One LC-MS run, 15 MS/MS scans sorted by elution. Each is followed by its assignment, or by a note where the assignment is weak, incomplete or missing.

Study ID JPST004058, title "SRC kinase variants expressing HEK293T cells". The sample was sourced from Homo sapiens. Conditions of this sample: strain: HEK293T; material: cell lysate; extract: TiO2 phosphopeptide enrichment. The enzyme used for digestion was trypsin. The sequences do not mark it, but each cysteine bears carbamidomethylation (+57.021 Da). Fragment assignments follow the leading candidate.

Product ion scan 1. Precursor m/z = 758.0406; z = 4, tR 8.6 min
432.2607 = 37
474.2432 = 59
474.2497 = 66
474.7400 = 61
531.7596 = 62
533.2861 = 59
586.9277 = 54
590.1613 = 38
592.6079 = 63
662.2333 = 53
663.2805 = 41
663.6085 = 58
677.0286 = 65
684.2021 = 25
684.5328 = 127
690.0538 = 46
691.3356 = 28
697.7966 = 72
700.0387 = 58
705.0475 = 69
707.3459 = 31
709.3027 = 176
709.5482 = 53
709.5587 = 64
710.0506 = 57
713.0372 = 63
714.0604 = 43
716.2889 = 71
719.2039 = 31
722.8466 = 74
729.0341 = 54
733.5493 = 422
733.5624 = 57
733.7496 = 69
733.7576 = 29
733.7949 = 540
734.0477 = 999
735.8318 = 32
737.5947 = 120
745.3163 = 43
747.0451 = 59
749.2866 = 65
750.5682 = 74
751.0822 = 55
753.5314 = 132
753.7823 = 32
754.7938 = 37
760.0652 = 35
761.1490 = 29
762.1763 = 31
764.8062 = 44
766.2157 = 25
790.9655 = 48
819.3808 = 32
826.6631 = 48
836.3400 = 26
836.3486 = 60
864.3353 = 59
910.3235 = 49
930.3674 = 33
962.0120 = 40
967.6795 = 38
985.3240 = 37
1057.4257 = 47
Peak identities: b12-H3PO4^2 709.3027, prec-H3PO4^4 733.5493, b12-H2O^2 749.2866, prec-H2O^4 753.5314, prec-NH3^4 753.7823
Candidates, best first:
1. RPS(+79.97)PPEPWDEEDGASCSTFFGS(+79.97)EER (0.20)
2. RPSPPEPWDEEDGASCS(+79.97)TFFGS(+79.97)EER (0.15)
3. RPSPPEPWDEEDGASCST(+79.97)FFGS(+79.97)EER (0.10)
4. RPSPPEPWDEEDGAS(+79.97)CSTFFGS(+79.97)EER (0.10)
5. something unlisted (0.45)
The doubt is over which residue is modified.

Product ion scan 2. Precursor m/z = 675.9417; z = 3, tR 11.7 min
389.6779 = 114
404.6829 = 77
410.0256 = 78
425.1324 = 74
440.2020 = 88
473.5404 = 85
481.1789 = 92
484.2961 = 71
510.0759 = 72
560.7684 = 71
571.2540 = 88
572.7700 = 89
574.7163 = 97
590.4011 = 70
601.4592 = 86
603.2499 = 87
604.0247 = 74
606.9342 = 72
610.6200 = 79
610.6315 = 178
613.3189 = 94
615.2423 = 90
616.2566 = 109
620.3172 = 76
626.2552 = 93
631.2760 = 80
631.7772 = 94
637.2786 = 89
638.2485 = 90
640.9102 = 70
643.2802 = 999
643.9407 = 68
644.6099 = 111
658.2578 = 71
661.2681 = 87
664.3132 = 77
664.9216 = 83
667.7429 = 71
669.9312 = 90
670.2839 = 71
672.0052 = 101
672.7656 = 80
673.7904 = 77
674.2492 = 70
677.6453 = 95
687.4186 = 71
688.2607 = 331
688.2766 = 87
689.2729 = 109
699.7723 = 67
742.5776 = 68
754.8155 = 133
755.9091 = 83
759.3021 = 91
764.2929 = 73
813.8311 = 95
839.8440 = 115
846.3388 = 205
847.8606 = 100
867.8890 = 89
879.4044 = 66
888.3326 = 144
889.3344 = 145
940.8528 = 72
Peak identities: b7^2 404.6829, b8^2 440.2020, y9^2 481.1789, prec-H3PO4^3 643.2802, b13-NH3^2 661.2681, prec-H2O^3 669.9312, y6 688.2607, b15-H3PO4^2 754.8155, y7 759.3021, y8 846.3388, b8 879.4044
Candidates, best first:
1. YRGDTSQAADDSAS(+79.97)TTGSR (0.40)
2. YRGDTSQAADDSAST(+79.97)TGSR (0.20)
3. YRGDTSQAADDSASTTGS(+79.97)R (0.15)
4. YRGDTSQAADDSASTT(+79.97)GSR (0.10)
The doubt is over which residue is modified.
From protein: Zinc finger and BTB domain-containing protein 1 (ZBTB1, Q9Y2K1)

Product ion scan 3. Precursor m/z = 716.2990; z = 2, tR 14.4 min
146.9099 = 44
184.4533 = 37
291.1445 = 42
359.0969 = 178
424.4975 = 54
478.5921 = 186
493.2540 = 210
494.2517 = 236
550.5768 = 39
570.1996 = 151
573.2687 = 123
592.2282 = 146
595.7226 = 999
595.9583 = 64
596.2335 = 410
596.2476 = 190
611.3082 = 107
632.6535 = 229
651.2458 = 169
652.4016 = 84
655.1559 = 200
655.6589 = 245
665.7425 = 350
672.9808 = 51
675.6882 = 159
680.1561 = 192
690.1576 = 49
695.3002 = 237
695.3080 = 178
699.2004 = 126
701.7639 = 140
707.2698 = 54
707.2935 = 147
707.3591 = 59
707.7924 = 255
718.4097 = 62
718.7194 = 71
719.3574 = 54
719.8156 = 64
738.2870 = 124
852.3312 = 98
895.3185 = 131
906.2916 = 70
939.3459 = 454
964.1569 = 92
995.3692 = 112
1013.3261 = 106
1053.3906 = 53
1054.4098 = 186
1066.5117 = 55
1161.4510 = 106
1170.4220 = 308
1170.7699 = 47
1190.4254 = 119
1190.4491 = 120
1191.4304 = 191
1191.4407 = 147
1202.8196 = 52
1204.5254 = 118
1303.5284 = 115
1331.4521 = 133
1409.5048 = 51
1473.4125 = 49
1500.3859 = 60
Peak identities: b4 493.2540, y9^2 595.7226, y10-NH3^2 651.2458, b6 695.3080, prec-H2O^2 707.2935, prec-NH3^2 707.7924, y7 939.3459, y8 1053.3906, b9-H2O 1170.4220, y9 1190.4491
Candidates, best first:
1. IQHNSDYSY(+79.97)PK (0.50)
2. IQHNSDY(+79.97)SYPK (0.45)
The doubt is over which residue is modified.
From protein: Trafficking protein particle complex subunit 8 (TRAPPC8, Q9Y2L5)

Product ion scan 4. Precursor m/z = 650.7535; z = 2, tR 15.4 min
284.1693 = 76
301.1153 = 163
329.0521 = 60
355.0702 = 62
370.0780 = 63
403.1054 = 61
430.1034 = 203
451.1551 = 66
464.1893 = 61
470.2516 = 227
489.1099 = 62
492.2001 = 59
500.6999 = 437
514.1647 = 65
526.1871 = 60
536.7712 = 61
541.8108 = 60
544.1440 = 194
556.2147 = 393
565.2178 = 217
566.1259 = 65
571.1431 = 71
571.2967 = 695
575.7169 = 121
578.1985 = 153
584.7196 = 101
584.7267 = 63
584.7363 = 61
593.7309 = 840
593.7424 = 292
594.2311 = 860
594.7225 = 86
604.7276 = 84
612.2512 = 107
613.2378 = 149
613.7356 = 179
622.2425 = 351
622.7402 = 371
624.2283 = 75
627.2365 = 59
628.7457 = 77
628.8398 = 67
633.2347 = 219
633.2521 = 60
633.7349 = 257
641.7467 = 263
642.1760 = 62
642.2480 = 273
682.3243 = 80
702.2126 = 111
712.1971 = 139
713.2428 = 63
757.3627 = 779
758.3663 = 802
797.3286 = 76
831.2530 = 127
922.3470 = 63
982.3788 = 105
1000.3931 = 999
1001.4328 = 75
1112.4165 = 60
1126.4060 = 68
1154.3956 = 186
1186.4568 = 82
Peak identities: y2 284.1693, b4 301.1153, int(GEY(+79.97)) 430.1034, y3 470.2516, y7^2 500.6999, b5 544.1440, y8-H2O^2 556.2147, y8^2 565.2178, y4 571.2967, y9-H2O^2 584.7267, y9^2 593.7309, y9^2 isotope 594.2311, y10-H2O^2 613.2378, y10-NH3^2 613.7356, y10^2 622.2425, y10^2 isotope 622.7402, prec-H2O^2 641.7467, prec-H2O^2 isotope 642.2480, y5-H2O 682.3243, b7-H2O 712.1971, y6 757.3627, b8 831.2530, y7-H2O 982.3788, y7 1000.3931, y8-NH3 1112.4165, a10 1126.4060, b10 1154.3956, y9 1186.4568
Candidates, best first:
1. GGGEY(+79.97)GETWHK (0.99)
Chemical formula: C54H74N15O21P
Monoisotopic mass: 1299.4921 Da
From protein: Prolyl endopeptidase (PREP, P48147)

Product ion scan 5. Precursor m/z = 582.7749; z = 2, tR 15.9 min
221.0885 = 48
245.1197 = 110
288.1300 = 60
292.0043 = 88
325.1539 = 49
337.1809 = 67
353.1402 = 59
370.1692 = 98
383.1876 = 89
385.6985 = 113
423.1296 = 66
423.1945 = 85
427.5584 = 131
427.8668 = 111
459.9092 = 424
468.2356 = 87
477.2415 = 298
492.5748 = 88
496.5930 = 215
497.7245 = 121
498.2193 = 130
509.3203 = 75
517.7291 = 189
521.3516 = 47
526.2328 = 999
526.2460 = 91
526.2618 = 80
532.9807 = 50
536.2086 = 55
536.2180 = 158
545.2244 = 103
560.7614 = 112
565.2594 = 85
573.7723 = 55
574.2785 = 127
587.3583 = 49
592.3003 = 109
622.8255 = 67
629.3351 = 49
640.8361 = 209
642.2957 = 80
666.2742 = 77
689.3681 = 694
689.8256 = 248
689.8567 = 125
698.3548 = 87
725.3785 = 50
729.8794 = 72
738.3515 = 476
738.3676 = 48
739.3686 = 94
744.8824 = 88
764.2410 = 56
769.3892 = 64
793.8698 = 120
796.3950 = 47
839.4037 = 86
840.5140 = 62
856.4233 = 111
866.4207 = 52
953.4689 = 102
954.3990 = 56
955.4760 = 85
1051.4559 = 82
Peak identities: int(PSAS(+79.97)) 423.1296, y9-H3PO4^2 477.2415, y9^2 526.2328, b5 536.2086, prec-H2O^2 573.7723, y5 629.3351, y6-H3PO4 698.3548, y7-H3PO4 769.3892, y8-H3PO4 856.4233, y9-H3PO4 953.4689, y8 954.3990, y9 1051.4559
Candidates, best first:
1. IPSAS(+79.97)PQTQR (0.90)
Chemical formula: C45H78N15O19P
Monoisotopic mass: 1163.5336 Da
From protein: Mitogen-activated protein kinase kinase kinase 1 (MAP3K1, Q13233)

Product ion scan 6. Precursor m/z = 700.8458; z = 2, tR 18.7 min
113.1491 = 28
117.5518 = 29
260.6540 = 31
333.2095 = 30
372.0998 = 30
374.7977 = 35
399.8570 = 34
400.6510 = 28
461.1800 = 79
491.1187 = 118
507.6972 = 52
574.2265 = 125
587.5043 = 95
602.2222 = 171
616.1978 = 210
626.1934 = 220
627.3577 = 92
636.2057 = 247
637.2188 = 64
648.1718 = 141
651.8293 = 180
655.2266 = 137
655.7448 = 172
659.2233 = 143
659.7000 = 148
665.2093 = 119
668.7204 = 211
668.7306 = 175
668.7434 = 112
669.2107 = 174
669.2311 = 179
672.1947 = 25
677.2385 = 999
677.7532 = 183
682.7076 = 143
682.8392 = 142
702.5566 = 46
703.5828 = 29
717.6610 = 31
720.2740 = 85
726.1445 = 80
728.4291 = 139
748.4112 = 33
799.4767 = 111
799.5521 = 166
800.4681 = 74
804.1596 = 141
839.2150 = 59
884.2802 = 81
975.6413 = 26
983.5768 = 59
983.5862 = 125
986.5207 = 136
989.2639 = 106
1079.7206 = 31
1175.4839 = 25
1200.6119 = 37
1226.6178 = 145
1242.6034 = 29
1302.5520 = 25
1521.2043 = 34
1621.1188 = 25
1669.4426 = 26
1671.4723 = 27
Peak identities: a5 574.2265, b5 602.2222, y7 728.4291, y10 983.5862, y11 1226.6178
Candidates, best first:
1. SSY(+79.97)IAASTAKPPK (0.85)
2. S(+79.97)SYIAASTAKPPK (0.05)
The doubt is over which residue is modified.
Chemical formula: C59H98N15O22P
Monoisotopic mass: 1399.6748 Da
From protein: tRNA (guanine(27)-N(2))-dimethyltransferase (TRMT1L, Q7Z2T5)

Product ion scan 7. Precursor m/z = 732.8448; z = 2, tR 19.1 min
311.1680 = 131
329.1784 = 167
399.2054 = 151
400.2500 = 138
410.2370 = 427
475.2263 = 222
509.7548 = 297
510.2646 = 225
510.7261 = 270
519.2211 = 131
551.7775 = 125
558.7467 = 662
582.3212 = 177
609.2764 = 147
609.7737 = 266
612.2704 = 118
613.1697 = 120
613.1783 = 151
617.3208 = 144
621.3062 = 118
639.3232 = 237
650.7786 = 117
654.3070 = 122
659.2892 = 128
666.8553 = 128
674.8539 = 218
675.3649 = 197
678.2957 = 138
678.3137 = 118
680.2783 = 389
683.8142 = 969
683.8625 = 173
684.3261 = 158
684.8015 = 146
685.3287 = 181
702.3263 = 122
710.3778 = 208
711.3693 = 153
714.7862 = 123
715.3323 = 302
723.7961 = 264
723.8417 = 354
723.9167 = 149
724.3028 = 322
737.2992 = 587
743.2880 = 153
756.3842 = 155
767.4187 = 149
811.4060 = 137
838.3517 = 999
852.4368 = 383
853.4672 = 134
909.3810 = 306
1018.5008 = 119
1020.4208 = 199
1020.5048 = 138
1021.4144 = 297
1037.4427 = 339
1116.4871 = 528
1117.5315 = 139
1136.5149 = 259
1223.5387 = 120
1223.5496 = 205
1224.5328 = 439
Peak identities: b3-H2O 311.1680, b3 329.1784, b4-H2O 410.2370, y10^2 519.2211, y12^2 612.2704, y7-H3PO4 639.3232, y6 680.2783, prec-H3PO4^2 683.8625, b7-H2O 710.3778, b7-NH3 711.3693, prec-H2O^2 723.8417, y7 737.2992, b8-H2O 767.4187, y9-H3PO4 811.4060, y8 838.3517, y9 909.3810, y10-NH3 1020.4208, y10 1037.4427, b11 1136.5149, y12 1223.5387
Candidates, best first:
1. LQSVQATGPSS(+79.97)PGR (0.85)
2. LQSVQATGPS(+79.97)SPGR (0.15)
The doubt is over which residue is modified.
Chemical formula: C57H98N19O24P
Monoisotopic mass: 1463.6770 Da
From protein: Colorectal mutant cancer protein (MCC, P23508)

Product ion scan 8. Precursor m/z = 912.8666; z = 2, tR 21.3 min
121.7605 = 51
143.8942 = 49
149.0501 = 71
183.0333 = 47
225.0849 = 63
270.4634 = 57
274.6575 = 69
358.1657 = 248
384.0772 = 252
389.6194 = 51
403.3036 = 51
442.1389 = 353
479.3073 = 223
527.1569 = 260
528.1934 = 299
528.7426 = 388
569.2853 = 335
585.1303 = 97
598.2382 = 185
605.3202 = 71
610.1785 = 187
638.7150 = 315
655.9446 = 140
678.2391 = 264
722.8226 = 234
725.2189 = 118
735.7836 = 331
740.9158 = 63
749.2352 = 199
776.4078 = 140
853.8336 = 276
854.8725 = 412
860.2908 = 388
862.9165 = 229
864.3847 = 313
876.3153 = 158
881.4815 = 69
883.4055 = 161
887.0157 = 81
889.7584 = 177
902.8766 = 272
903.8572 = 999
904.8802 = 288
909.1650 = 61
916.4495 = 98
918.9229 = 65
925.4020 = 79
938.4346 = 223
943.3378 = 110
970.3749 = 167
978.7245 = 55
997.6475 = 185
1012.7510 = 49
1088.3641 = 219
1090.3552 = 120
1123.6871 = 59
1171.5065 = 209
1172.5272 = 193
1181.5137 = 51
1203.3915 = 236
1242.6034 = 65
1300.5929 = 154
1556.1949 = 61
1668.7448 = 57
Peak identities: b3 358.1657, y5 605.3202, y7 883.4055, prec-H2O^2 903.8572, b9-NH3 1088.3641, y10 1171.5065, b10-NH3 1203.3915
Candidates, best first:
1. QTQS(+79.97)ESSNYDSELEK (0.85)
2. something unlisted (0.15)
Chemical formula: C70H110N19O36P
Monoisotopic mass: 1823.7098 Da
From protein: Transcriptional regulator ATRX (ATRX, P46100)

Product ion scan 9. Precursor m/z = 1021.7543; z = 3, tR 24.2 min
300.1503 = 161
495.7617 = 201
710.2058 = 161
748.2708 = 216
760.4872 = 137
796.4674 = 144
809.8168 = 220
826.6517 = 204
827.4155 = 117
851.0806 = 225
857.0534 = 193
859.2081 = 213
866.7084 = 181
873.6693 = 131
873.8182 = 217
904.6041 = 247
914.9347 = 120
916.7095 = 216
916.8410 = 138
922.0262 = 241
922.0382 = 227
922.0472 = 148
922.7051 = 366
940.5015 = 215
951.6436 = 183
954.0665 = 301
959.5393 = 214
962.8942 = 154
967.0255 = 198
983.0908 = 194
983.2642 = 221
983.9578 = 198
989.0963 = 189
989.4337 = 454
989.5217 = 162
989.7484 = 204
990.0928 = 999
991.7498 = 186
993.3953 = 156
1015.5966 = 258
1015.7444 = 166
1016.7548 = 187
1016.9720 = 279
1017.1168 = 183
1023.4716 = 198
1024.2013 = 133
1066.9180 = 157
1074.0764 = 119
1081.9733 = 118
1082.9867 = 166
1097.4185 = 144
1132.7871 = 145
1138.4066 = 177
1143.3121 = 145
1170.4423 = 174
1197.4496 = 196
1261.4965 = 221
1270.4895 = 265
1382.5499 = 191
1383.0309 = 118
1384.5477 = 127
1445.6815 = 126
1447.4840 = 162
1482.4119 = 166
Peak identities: b3 300.1503, y9^2 495.7617, y26^3 922.0382, prec-H3PO4^3 989.0963, prec-H3PO4^3 isotope 989.4337, prec-H2O^3 1015.7444, y19-H2O^2 1066.9180, y23-NH3^2 1261.4965, y26^2 1382.5499
Candidates, best first:
1. VAEPGAEATSSTGEES(+79.97)GS(+79.97)EHPPAVPMHNK (0.15)
2. VAEPGAEATSS(+79.97)TGEESGS(+79.97)EHPPAVPMHNK (0.05)
3. VAEPGAEATS(+79.97)STGEESGS(+79.97)EHPPAVPMHNK (0.05)
4. VAEPGAEATSS(+79.97)TGEES(+79.97)GSEHPPAVPMHNK (0.05)
5. something unlisted (0.70)
The doubt is over which residue is modified.

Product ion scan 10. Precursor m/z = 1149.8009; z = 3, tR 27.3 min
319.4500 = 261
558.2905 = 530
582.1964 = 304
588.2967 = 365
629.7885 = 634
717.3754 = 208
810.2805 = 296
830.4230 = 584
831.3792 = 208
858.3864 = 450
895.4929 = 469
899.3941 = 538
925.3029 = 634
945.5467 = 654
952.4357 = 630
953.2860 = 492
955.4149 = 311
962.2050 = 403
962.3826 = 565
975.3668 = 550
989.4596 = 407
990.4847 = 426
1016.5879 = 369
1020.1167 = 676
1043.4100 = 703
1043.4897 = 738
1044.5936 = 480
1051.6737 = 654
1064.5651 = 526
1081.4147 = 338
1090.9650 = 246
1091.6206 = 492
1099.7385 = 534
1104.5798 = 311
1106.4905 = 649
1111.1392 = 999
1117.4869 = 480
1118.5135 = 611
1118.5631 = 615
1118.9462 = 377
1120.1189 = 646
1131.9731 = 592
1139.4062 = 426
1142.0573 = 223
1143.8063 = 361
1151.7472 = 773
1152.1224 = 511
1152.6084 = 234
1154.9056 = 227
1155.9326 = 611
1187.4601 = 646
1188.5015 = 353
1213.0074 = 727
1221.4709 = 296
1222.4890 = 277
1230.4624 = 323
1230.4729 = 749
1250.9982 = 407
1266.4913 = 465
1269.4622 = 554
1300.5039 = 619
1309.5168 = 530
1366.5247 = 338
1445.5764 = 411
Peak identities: y5 558.2905, b4 582.1964, b6 810.2805, y8 831.3792, y17-NH3^2 858.3864, b7 925.3029, y10 989.4596, y21^2 1090.9650, b9 1139.4062, prec-H2O^3 1143.8063, b21-NH3^2 1221.4709, b23-NH3^2 1300.5039, b24^2 1366.5247, b26^2 1445.5764
Candidates, best first:
1. REES(+79.97)PMDVDQPS(+79.97)PSAQDTQSIASDGTPQGEK (0.55)
2. REES(+79.97)PMDVDQPSPS(+79.97)AQDTQSIASDGTPQGEK (0.15)
3. REES(+79.97)PMDVDQPSPSAQDTQS(+79.97)IASDGTPQGEK (0.10)
4. REES(+79.97)PMDVDQPSPSAQDT(+79.97)QSIASDGTPQGEK (0.10)
5. something unlisted (0.10)
The doubt is over which residue is modified.
From protein: E3 ubiquitin-protein ligase HUWE1 (HUWE1, Q7Z6Z7)

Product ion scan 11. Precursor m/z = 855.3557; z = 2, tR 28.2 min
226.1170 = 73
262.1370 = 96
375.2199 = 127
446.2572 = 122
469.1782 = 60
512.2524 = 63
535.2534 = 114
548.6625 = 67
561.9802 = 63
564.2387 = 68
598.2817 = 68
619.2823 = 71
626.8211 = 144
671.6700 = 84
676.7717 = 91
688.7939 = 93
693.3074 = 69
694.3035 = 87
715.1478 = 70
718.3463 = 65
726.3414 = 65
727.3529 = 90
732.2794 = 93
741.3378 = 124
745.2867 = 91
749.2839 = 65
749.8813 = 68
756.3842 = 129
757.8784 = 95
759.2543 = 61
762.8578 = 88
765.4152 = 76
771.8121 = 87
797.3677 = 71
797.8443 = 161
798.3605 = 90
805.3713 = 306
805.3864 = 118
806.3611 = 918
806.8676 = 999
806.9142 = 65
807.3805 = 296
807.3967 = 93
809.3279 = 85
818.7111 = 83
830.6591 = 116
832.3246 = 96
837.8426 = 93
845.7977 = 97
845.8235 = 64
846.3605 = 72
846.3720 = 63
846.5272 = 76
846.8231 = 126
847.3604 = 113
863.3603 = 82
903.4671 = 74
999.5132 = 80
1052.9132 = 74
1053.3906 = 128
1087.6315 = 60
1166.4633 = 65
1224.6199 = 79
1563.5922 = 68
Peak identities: y2 262.1370, y3 375.2199, y4 446.2572, y11^2 676.7717, y6 726.3414, y12-H2O^2 732.2794, y13^2 797.8443, prec-H3PO4^2 806.3611, prec-H3PO4^2 isotope 806.8676, prec-NH3^2 846.8231, b9-H3PO4 1053.3906, b10-H3PO4 1166.4633, b13 1563.5922
Candidates, best first:
1. DLES(+79.97)TSRDS(+79.97)LALDK (0.35)
2. DLESTS(+79.97)RDS(+79.97)LALDK (0.35)
3. DLEST(+79.97)SRDS(+79.97)LALDK (0.15)
4. DLES(+79.97)TS(+79.97)RDSLALDK (0.05)
The doubt is over which residue is modified.
From protein: Zinc finger CCCH domain-containing protein 13 (ZC3H13, Q5T200)

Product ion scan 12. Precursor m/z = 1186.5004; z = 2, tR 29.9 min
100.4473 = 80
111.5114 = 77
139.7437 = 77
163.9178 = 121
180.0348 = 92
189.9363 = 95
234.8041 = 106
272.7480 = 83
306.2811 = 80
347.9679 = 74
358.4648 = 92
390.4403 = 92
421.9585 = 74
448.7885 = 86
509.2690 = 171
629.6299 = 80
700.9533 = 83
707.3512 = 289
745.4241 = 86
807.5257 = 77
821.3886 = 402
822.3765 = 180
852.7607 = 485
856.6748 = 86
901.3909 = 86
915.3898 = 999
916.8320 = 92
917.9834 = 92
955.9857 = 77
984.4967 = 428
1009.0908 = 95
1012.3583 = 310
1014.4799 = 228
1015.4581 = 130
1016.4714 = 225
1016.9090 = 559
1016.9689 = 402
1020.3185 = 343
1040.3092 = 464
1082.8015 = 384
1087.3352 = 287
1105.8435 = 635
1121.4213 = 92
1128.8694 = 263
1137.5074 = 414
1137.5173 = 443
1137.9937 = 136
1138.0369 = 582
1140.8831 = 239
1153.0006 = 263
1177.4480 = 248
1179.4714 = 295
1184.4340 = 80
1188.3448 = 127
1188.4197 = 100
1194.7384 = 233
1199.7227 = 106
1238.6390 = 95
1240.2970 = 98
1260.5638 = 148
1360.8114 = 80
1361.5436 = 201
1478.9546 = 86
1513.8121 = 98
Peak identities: y6 707.3512, y8 821.3886, b10 915.3898, b11 1014.4799, prec-H3PO4^2 1137.5173, y13-H3PO4 1260.5638
Candidates, best first:
1. T(+79.97)PAAPASPAAVPS(+79.97)EGSGGSTTGWR (0.20)
2. T(+79.97)PAAPASPAAVPSEGS(+79.97)GGSTTGWR (0.20)
3. TPAAPAS(+79.97)PAAVPSEGS(+79.97)GGSTTGWR (0.10)
4. TPAAPAS(+79.97)PAAVPS(+79.97)EGSGGSTTGWR (0.10)
5. something unlisted (0.40)
The doubt is over which residue is modified.

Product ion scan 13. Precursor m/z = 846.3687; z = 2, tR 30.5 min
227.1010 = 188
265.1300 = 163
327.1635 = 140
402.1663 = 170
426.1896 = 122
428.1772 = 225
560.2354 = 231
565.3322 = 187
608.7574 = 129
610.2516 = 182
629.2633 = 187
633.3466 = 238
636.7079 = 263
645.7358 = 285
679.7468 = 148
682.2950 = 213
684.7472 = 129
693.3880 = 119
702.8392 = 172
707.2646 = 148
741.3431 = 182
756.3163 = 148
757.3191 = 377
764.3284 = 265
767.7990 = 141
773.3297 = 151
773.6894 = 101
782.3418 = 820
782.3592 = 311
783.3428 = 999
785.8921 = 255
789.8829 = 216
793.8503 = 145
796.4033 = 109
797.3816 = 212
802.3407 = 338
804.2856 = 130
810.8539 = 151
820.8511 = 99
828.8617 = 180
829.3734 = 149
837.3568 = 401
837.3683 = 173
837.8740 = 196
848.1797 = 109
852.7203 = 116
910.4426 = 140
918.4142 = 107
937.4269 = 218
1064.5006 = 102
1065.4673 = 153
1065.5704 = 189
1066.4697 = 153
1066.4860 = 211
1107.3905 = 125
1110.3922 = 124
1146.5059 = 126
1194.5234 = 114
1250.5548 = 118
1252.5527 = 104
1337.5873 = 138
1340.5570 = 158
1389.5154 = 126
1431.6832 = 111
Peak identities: int(SDAQ) 402.1663, y5 565.3322, b7-H2O 610.2516, y6 693.3880, b8 756.3163, y13-H2O^2 773.3297, y13^2 782.3418, prec-H3PO4^2 797.3816, y14-NH3^2 802.3407, y14^2 810.8539, prec-H2O^2 837.3683, prec-H2O^2 isotope 837.8740, y7-H2O 918.4142, y8 1064.5006, b10-NH3 1110.3922, y10 1250.5548, y11 1337.5873
Candidates, best first:
1. AGPESDAQY(+79.97)QFTGIK (0.99)
Chemical formula: C71H107N18O28P
Monoisotopic mass: 1690.7240 Da
From protein: ATP synthase F(0) complex subunit k, mitochondrial (ATP5MK, Q96IX5)

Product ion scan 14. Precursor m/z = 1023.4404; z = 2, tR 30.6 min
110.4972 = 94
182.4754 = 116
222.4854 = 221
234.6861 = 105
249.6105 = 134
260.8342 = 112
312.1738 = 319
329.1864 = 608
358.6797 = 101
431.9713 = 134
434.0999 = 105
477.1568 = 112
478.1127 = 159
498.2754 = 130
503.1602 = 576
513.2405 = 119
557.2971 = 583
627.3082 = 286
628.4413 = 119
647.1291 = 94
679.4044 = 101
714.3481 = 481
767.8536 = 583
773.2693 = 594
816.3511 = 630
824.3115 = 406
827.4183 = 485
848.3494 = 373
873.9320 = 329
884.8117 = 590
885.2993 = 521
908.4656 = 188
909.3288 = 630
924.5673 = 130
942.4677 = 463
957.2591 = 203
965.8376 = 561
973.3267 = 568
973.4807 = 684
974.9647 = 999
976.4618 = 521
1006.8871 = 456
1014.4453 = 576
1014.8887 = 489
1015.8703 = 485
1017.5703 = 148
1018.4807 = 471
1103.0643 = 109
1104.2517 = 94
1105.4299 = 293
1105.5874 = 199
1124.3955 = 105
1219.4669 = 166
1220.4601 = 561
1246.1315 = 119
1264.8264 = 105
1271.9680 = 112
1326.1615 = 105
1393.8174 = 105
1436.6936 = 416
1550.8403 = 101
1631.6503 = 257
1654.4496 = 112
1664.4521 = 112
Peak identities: y5-H2O 513.2405, b6 627.3082, b7 714.3481, b8 827.4183, b9 942.4677, prec-H2O^2 1014.4453, y10 1219.4669
Candidates, best first:
1. SQSLPNSLDY(+79.97)TQTSDPGR (0.30)
2. SQSLPNSLDYTQTS(+79.97)DPGR (0.20)
3. SQSLPNSLDYT(+79.97)QTSDPGR (0.05)
4. something unlisted (0.45)
The doubt is over which residue is modified.

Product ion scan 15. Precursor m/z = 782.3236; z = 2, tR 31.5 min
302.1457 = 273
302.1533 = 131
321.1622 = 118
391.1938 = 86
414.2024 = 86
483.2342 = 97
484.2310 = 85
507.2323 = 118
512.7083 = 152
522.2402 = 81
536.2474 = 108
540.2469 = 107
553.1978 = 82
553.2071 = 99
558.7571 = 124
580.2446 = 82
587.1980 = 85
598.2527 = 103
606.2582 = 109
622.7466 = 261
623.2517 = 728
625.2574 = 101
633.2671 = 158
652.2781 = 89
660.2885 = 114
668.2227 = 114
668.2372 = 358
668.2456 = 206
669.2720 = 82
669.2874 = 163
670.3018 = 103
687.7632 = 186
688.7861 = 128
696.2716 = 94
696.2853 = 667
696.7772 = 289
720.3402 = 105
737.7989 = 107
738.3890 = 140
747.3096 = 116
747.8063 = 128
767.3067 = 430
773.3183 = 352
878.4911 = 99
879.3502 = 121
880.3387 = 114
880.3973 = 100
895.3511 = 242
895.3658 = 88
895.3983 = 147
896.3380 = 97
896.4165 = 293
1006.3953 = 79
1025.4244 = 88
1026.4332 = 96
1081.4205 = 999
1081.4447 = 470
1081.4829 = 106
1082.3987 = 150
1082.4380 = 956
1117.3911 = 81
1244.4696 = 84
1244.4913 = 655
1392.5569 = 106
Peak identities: b3-H2O 302.1533, int(GEQV) 414.2024, y7^2 512.7083, b5-H2O 522.2402, b5 540.2469, y3 553.2071, y9^2 622.7466, y4 668.2372, b6 669.2874, y10-NH3^2 687.7632, y10^2 696.2853, y11-H2O^2 737.7989, y5 767.3067, prec-H2O^2 773.3183, y6 895.3658, b8 896.4165, y7-H2O 1006.3953, y8 1081.4205, y9 1244.4913
Candidates, best first:
1. ATFYGEQVDY(+79.97)YK (0.80)
2. ATFYGEQVDYY(+79.97)K (0.15)
The doubt is over which residue is modified.
From protein: Ras GTPase-activating-like protein IQGAP1 (IQGAP1, P46940)